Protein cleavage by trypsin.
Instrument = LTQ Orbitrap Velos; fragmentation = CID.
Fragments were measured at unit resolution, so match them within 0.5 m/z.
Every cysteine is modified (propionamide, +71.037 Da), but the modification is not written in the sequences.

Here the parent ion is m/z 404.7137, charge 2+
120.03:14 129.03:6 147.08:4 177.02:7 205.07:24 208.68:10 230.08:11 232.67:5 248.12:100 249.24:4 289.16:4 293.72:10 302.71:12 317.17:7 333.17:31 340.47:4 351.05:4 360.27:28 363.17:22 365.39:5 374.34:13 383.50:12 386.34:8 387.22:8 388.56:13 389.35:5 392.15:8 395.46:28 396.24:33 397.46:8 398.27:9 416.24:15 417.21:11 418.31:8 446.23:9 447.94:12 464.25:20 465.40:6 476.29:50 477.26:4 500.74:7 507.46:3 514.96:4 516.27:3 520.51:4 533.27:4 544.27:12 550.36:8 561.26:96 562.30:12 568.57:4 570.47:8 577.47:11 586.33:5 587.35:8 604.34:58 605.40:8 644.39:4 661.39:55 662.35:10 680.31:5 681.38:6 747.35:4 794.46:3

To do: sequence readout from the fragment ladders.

Precursor m/z 404.7137 at 2+ works out to 807.413 Da neutral mass.

y-ion ladder, read starting at the C-terminus, from H2O plus a proton (19.018):
y1 147.08: +128.06 = K/Q
y2 248.12: +101.04 = T
y3 363.17: +115.05 = D
y4 476.29: +113.12 = L/I
y5 604.34: +128.05 = K/Q
y6 661.39: +57.05 = G
Going from the last y ion to the whole peptide (MH+): 147.03 = F

From the N-terminus, the b series, with one proton (1.007) as its origin:
b2 205.07: +204.06 = possibly F + G, or G + M(+15.99) (order not shown)
b3 333.17: +128.10 = K/Q
b4 446.23: +113.06 = L/I
b5 561.26: +115.03 = D
b6 662.35: +101.09 = T
Whole peptide (MH+, less water) minus the last b ion: 128.06 = K/Q

matched_peptide = FGQIDTK; calculated_mass = 807.413 Da. Caveat: nothing in these steps tells L from I or K from Q.

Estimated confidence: 0.99
Assigned peaks: 147.08 y1, 248.12 y2, 363.17 y3, 476.29 y4, 604.34 y5, 302.71 y5^2+, 661.39 y6, 205.07 b2, 333.17 b3, 446.23 b4, 561.26 b5, 662.35 b6, 129.03 y1-H2O, 586.33 y5-H2O, 587.35 y5-NH3, 544.27 b5-NH3, 177.02 a2, 533.27 a5, 477.26 y4 isotope, 562.30 b5 isotope, 605.40 y5 isotope